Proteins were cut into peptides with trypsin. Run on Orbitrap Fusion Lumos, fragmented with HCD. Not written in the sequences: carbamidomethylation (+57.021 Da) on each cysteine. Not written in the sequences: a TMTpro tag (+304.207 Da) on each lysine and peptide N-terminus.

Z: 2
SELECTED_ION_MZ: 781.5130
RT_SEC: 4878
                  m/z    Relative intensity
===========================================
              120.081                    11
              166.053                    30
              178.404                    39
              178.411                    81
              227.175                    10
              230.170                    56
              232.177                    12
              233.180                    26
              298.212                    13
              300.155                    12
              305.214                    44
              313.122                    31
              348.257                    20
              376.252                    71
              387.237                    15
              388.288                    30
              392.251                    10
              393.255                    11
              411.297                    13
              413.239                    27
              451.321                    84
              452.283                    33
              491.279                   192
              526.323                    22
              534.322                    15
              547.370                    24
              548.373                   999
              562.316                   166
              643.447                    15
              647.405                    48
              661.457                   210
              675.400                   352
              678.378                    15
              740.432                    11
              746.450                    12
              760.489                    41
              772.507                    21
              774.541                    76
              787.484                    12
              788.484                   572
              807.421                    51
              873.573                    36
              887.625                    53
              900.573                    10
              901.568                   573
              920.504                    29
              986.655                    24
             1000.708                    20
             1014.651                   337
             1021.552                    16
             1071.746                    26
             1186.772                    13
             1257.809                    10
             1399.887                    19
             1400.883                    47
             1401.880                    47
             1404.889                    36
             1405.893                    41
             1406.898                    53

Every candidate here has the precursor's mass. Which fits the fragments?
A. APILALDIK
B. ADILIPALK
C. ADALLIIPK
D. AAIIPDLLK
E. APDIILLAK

Best fit: C

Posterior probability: 99%
Ion assignments: int LL = 227.18; int ALL = 298.21; int DAL = 300.16; whole tag = 305.21; a1 = 348.26; b1 = 376.25; int ALLI = 411.30; int DALL = 413.24; y1 = 451.32; b2 = 491.28; a3 = 534.32; y2 = 548.37; b3 = 562.32; y3-18 = 643.45; a4 = 647.41; y3 = 661.46; b4 = 675.40; a5 = 760.49; precursor-18(2+) = 772.51; y4 = 774.54; b5 = 788.48; a6 = 873.57; y5 = 887.63; b6 = 901.57; a7 = 986.66; y6 = 1000.71; b7 = 1014.65; y7 = 1071.75; y8 = 1186.77